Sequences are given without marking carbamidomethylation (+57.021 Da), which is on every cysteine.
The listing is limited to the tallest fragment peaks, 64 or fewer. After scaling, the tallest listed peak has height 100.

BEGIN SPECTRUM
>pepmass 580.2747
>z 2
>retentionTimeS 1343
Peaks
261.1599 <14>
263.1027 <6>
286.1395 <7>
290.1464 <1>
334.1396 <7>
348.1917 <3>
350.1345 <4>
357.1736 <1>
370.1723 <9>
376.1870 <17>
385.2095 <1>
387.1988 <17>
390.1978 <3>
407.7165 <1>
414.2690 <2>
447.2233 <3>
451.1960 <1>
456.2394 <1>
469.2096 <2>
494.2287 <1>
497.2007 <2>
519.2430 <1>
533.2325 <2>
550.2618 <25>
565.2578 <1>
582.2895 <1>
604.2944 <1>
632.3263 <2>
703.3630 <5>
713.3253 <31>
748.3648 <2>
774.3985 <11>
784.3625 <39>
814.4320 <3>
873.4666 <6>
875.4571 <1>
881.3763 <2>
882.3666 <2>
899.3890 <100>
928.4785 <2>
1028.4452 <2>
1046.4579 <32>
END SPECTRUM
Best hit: IFDAYYPDR (99%)
Elemental formula: C55H74N12O16; Theoretical neutral mass: 1158.5346 Da; Precursor error: +0.2 ppm; Share of listed intensity explained: 84%; Cleavages seen: 7 of 8; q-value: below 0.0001; Protein: LarA-like N-terminal domain-containing protein (MXAN_1529, Q1DC42); Location: 150-158; Order not shown by the fragments: D8-R9
Identified fragments: {"261.1599": "b2", "263.1027": "internal-FD", "290.1464": "y2", "334.1396": "internal-FDA", "348.1917": "a3", "350.1345": "internal-DAY", "370.1723": "y3-NH3", "376.1870": "b3", "387.1988": "y3", "447.2233": "b4", "497.2007": "internal-FDAY", "533.2325": "y4-NH3", "550.2618": "y4", "713.3253": "y5", "784.3625": "y6", "881.3763": "y7-H2O", "882.3666": "y7-NH3", "899.3890": "y7", "1028.4452": "y8-H2O", "1046.4579": "y8"}
Likely interfering peptide: ADVVAALEGGEK (2+, m/z 579.80): b3 286.1395, b4 385.2095, y4 390.1978, y5 519.2430, y6 632.3263, y7 703.3630, y8 774.3985, y9 873.4666

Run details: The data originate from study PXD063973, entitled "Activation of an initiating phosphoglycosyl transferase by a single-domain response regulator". Derived from Myxococcus xanthus DK 1622. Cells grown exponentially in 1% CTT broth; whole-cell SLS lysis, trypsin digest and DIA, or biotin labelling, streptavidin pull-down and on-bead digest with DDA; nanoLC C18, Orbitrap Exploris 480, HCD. Conditions of this sample: strain: DK1622 background; material: cells. Digested with trypsin. Fragment spectra were generated by HCD and measured on Orbitrap Exploris 480.